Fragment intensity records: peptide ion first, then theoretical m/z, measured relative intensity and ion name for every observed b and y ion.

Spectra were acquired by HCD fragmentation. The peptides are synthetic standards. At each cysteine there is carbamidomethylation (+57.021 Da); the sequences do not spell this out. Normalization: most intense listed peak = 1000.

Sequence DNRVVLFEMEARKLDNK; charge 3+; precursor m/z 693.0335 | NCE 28
[147.113,365] y1
[261.156,692] y2
[376.183,58] y3
[386.178,38] b3
[422.754,154] y7++
[487.259,38] b8++
[552.795,173] y9++
[584.315,58] b5
[697.399,96] b6
[794.917,96] b13++
[844.468,96] b7
[846.461,77] y14++
[851.459,250] b14++
[908.972,1000] b15++
[965.994,192] b16++
[973.510,135] b8
[1233.626,58] y10

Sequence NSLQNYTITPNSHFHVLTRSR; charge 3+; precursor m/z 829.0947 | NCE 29
[175.119,40] y1
[202.082,210] b2
[262.151,10] y2
[315.166,250] b3
[434.759,20] y7++
[443.225,60] b4
[508.293,10] y8++
[557.268,30] b5
[576.823,20] y9++
[620.339,30] y10++
[720.331,40] b6
[725.887,360] y12++
[776.411,460] y13++
[832.953,400] y14++
[883.476,1000] y15++
[965.008,510] y16++
[1015.580,10] y8
[1022.030,750] y17++
[1086.059,460] y18++
[1142.601,60] y19++

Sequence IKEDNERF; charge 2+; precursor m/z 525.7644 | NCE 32
[242.186,70] b2
[322.187,40] y2
[371.229,40] b3
[451.230,30] y3
[469.222,550] y7++
[565.273,140] y4
[680.300,200] y5
[809.342,1000] y6
[937.437,170] y7

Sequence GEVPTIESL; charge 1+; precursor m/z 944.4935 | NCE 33
[132.102,50] y1
[187.071,260] b2
[219.134,190] y2
[286.140,310] b3
[348.177,90] y3
[383.193,70] b4
[461.261,90] y4
[484.240,90] b5
[562.308,30] y5
[597.324,140] b6
[659.361,1000] y6
[726.367,70] b7
[758.429,80] y7
[813.399,40] b8

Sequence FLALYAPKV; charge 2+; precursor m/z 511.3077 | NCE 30
[118.086,50] y1
[246.181,50] y2
[261.160,540] b2
[332.197,270] b3
[343.234,610] y3
[414.271,190] y4
[445.281,20] b4
[577.334,270] y5
[690.419,210] y6
[761.456,1000] y7
[874.540,100] y8

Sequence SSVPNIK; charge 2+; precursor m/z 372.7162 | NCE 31
[147.113,100] y1
[175.071,160] b2
[236.150,30] y4++
[260.197,160] y2
[285.684,10] y5++
[374.240,100] y3
[471.293,1000] y4
[570.361,210] y5
[657.393,70] y6

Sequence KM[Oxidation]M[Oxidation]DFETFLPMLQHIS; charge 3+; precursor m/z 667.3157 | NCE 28
[106.050,30] y1
[110.071,20] imm(H)
[219.134,50] y2
[356.193,90] y3
[407.659,30] b6++
[413.218,650] y7++
[458.183,90] b7++
[469.760,70] y8++
[484.251,40] y4
[531.717,70] b8++
[588.259,30] b9++
[597.336,80] y5
[685.268,20] b5
[728.376,60] y6
[814.311,70] b6
[825.429,1000] y7
[915.359,240] b7
[938.513,50] y8
[1062.427,360] b8
[1175.511,100] b9

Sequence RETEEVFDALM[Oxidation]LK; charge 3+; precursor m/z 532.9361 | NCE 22
[147.113,30] y1
[260.197,40] y2
[296.180,20] y5++
[323.146,70] b5++
[353.694,60] y6++
[372.680,140] b6++
[387.199,10] b3
[407.232,100] y3
[427.228,540] y7++
[446.214,70] b7++
[476.762,50] y8++
[503.727,70] b8++
[516.241,100] b4
[520.316,230] y4
[539.246,50] b9++
[591.353,320] y5
[595.788,20] b10++
[645.284,810] b5
[669.306,20] b11++
[706.380,700] y6
[744.352,1000] b6
[853.449,460] y7
[891.421,50] b7
[952.517,30] y8
[1006.448,40] b8
[1077.485,20] b9

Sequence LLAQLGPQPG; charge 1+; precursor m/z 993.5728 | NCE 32
[173.092,440] y2
[227.175,570] b2
[298.213,220] b3
[301.151,90] y3
[398.203,770] y4
[426.271,1000] b4
[455.225,590] y5
[539.355,370] b5
[568.309,430] y6
[596.377,340] b6
[693.429,130] b7
[696.367,110] y7
[767.405,50] y8
[821.488,300] b8

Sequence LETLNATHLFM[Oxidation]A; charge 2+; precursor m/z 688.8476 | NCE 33
[237.090,350] y2
[243.134,1000] b2
[344.182,430] b3
[384.159,110] y3
[440.730,30] b8++
[457.266,20] b4
[497.243,30] y4
[571.309,40] b5
[634.302,210] y5
[642.346,20] b6
[735.349,140] y6
[743.393,30] b7
[806.387,140] y7
[880.452,110] b8
[920.429,350] y8
[993.536,80] b9
[1033.514,130] y9
[1134.561,210] y10
[1140.605,60] b10
[1263.604,30] y11

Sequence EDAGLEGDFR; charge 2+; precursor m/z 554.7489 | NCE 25
[175.119,50] y1
[245.077,210] b2
[316.114,50] b3
[322.187,300] y2
[368.685,50] y6++
[373.135,60] b4
[397.196,20] y7++
[432.714,70] y8++
[437.214,40] y3
[486.219,60] b5
[494.236,610] y4
[615.262,20] b6
[623.278,1000] y5
[736.362,180] y6
[793.384,390] y7
[864.421,250] y8
[979.448,30] y9

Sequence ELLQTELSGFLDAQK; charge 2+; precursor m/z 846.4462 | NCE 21
[147.113,170] y1
[243.134,250] b2
[275.171,150] y2
[346.208,200] y3
[356.218,180] b3
[461.235,390] y4
[484.277,230] b4
[574.320,270] y5
[585.324,220] b5
[668.841,350] y12++
[714.367,270] b6
[721.388,160] y6
[725.383,600] y13++
[778.409,770] y7
[781.925,50] y14++
[827.451,300] b7
[865.441,1000] y8
[914.483,190] b8
[971.504,40] b9
[978.525,760] y9
[1107.568,530] y10
[1118.573,140] b10
[1208.616,880] y11
[1231.657,100] b11
[1336.674,360] y12
[1346.684,60] b12
[1417.721,50] b13
[1449.758,120] y13
[1545.780,100] b14

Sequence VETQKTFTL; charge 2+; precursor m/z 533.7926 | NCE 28
[132.102,240] y1
[229.118,770] b2
[233.150,320] y2
[330.166,70] b3
[380.218,20] y3
[419.737,130] y7++
[458.225,30] b4
[468.245,30] b8++
[481.266,20] y4
[484.258,20] y8++
[586.320,30] b5
[609.361,240] y5
[687.367,60] b6
[737.419,160] y6
[834.436,130] b7
[838.467,1000] y7
[935.483,120] b8
[967.509,220] y8

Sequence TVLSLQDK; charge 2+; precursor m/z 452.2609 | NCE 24
[201.123,440] b2
[262.140,20] y2
[314.207,30] b3
[352.203,40] y6++
[390.198,30] y3
[503.282,40] y4
[590.314,230] y5
[703.398,1000] y6
[802.467,20] y7